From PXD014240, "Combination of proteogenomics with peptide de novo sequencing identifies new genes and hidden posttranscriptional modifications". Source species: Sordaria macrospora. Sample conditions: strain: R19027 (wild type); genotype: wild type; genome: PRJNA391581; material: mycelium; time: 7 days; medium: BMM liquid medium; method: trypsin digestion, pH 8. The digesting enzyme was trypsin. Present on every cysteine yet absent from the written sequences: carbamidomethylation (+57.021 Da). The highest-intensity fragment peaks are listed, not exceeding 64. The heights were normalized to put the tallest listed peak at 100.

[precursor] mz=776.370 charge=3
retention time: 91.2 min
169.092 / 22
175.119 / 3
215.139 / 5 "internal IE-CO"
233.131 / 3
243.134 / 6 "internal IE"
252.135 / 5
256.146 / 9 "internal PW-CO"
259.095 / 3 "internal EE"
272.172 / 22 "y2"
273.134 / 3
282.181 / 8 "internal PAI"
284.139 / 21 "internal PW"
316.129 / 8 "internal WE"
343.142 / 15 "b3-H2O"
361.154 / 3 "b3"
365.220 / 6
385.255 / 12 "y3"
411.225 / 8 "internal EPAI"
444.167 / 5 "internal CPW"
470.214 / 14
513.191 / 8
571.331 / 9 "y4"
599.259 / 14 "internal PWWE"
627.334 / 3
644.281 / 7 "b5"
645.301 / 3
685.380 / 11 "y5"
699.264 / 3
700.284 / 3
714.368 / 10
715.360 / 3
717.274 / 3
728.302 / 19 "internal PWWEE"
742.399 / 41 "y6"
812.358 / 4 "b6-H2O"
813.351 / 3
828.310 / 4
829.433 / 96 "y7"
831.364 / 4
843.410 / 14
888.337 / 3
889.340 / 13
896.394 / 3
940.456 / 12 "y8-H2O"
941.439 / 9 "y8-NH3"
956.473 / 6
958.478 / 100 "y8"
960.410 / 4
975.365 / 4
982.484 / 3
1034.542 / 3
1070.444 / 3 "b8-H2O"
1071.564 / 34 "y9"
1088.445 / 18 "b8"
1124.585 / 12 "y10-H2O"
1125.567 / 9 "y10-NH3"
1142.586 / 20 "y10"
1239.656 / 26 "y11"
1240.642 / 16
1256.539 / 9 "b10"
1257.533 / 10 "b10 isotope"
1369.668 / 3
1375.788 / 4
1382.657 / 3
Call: ISCPWWEEPAIESGNWLRP (near certain)
Modifications: only the fixed ones
Chemical formula: C107H151N27O30S
Bonds covered: 12 of 18
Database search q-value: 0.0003
Protein match: Uncharacterized protein (SMACR_03622, A0A8S9A2C8)
Residues: 139-157
Organism: Sordaria macrospora
Order taken from the database: I1-C3, P4-W5, W6-E8, R18-P19